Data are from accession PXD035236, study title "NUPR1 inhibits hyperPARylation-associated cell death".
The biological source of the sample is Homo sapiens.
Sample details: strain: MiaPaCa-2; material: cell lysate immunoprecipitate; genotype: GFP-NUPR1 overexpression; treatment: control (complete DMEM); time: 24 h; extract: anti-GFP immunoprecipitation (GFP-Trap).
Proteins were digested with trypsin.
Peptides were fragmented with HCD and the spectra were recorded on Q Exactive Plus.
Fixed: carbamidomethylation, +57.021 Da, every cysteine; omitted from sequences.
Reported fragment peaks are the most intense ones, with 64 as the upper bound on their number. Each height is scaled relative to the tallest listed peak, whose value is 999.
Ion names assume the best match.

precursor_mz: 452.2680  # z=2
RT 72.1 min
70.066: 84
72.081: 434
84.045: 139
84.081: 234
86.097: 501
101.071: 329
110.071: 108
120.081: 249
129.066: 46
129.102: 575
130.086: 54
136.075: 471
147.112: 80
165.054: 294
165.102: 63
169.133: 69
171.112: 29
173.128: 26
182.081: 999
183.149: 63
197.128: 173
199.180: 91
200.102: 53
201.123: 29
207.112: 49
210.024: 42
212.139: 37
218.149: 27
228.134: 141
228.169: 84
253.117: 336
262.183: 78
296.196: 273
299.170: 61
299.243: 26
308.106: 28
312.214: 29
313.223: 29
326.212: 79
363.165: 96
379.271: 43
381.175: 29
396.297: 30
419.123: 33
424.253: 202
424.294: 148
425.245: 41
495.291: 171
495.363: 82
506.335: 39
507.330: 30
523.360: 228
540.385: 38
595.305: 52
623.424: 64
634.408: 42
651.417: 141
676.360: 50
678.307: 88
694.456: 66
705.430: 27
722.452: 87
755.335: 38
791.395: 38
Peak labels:
| m/z | ion |
|---|---|
| 182.081 | y1 +Y |
| 253.117 | y2 +A |
| 381.175 | y3 +Q |
| 676.360 | y6 +PVV |
| 228.169 | b2 +KV |
| 424.294 | b4 +PV |
| 523.360 | b5 +V |
| 262.183 | b5 2+ |
| 651.417 | b6 +Q |
| 326.212 | b6 2+ |
| 722.452 | b7 +A |
| 363.165 | y3-H2O |
| 506.335 | b5-NH3 |
| 705.430 | b7-NH3 |
| 396.297 | a4 |
| 495.363 | a5 |
| 623.424 | a6 |
| 694.456 | a7 |
| 296.196 | internal-VPV |
| 299.170 | internal-VQA |
| 424.253 | internal-PVVQ |
| 495.291 | internal-PVVQA |
| 70.066 | imm. P |
| 72.081 | imm. V |
| 84.045 | imm. Q-NH3 |
| 84.081 | imm. K-NH3 |
| 101.071 | imm. Q |
| 136.075 | imm. Y |
Leading candidate: KVPVVQAY [highly likely, 95%]
PTMs: none; Calculated mass: 902.5226 Da; Precursor mass error: -1.2 ppm; Bond coverage: 5 of 7; Protein: 5'-nucleotidase (NT5E, P21589); Residues: 274-281; Taxon: Homo sapiens; Specificity: one end was not made by the enzyme; Residues whose order the peaks leave open: K1-V2, P3-V4